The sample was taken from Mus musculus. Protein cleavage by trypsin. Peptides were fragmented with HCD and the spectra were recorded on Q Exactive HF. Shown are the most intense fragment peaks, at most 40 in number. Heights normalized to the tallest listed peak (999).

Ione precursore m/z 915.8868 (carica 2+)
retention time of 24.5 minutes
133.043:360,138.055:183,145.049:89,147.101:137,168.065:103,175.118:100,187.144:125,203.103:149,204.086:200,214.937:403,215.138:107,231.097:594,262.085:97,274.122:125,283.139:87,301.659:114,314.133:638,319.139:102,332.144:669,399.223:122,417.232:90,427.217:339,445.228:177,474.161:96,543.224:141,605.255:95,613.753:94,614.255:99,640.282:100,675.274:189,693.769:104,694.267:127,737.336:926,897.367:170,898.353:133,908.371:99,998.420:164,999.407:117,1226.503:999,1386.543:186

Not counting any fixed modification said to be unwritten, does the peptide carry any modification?
Yep: carbamidomethylation on C5 and carbamidomethylation on C9.

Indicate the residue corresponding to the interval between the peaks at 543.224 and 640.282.
The spacing of 97.058 matches proline (P), whose residue mass is 97.053.

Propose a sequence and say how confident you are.
TETLC(cam)PMTC(cam)PPHSHY, confident

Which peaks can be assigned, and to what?
319.139 = y2 +HY; 543.224 = y4 +HS; 640.282 = y5 +P; 737.336 = y6 +P; 897.367 = y7 +C(cam); 998.420 = y8 +T; 1226.503 = y10 +PM; 613.753 = y10^2; 1386.543 = y11 +C(cam); 693.769 = y11^2; 231.097 = b2 +TE; 332.144 = b3 +T; 445.228 = b4 +L; 605.255 = b5 +C(cam); 314.133 = b3-18; 427.217 = b4-18; 203.103 = a2; 417.232 = a4; 187.144 = internal TL-28; 215.138 = internal TL; 262.085 = internal TC(cam); 274.122 = internal LC(cam); 133.043 = imm C(cam); 614.255 = y10^2 iso1; 694.267 = y11^2 iso1